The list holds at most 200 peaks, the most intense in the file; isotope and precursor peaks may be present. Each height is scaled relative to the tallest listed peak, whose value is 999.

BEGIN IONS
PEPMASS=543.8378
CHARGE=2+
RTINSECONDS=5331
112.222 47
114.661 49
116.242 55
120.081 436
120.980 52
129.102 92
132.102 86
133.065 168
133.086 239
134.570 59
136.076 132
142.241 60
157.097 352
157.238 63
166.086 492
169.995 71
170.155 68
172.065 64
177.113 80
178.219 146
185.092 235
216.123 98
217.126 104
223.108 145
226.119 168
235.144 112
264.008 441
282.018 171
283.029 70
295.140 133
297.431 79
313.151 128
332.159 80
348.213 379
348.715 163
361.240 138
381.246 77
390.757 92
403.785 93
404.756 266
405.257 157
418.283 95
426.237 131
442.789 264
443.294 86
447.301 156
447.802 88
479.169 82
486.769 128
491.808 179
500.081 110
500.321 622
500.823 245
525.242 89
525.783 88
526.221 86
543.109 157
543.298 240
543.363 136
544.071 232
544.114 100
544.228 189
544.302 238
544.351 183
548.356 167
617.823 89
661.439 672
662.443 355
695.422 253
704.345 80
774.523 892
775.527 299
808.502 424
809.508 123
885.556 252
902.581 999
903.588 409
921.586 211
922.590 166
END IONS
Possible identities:
* SPQLLRIIF | 99%
Formula: C52H87N13O12; Intensity explained: 60%; Bonds covered: 8 of 8; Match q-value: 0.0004; Protein match: Ribosomal biogenesis protein LAS1L (LAS1L, Q9Y4W2); Residues: 477-485; Species: Homo sapiens; Measured neutral mass: 1085.661 Da
Identified fragments:
902.581,y7
774.523,y6
661.439,y5
500.321,y8^2
166.086,y1
120.081,immonium F
808.502,b7
903.588,y7 iso1
348.213,b6^2
662.443,y5 iso1
157.097,a2
775.527,y6 iso1
404.756,b7^2
695.422,b6
885.556,y7-NH3
500.823,y8^2 iso1
185.092,b2
921.586,b8
491.808,y8-NH3^2
226.119,internal-PQ
548.356,y4
922.590,b8 iso1
348.715,b6^2 iso1
405.257,b7^2 iso1
295.140,b3-H2O
426.237,b4
313.151,b3
809.508,b7 iso1

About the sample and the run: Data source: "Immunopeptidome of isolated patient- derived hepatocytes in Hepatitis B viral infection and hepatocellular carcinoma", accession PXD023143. Organism of origin: Homo sapiens. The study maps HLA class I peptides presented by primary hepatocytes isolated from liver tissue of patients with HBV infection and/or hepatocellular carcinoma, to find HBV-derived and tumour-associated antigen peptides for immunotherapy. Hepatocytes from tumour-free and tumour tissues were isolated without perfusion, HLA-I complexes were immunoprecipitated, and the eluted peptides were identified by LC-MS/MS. Recorded for this sample: extract: HLA-I bound peptides (immunoprecipitation). Protease: none. The instrument was Orbitrap Fusion Lumos, and the fragmentation method was HCD.